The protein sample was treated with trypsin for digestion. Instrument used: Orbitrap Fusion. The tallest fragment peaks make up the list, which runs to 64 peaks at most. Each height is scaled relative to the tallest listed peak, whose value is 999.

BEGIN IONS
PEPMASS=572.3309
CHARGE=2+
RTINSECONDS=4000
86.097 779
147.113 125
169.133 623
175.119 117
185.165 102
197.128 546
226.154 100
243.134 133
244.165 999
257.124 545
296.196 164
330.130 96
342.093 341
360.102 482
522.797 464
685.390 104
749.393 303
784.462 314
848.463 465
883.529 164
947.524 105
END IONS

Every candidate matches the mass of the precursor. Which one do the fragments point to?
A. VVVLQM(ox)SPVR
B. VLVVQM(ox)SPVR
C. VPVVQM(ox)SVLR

C (VPVVQM(ox)SVLR). How many b and y ions match? 2 for A, 2 for B and 7 for C.

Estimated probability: 0.99
What each peak is: 86.097: immonium L/I | 169.133: a2 | 175.119: y1 | 197.128: b2 | 296.196: b3 | 522.797: y9^2 | 749.393: y6 | 784.462: y7-CH4SO | 848.463: y7 | 883.529: y8-CH4SO | 947.524: y8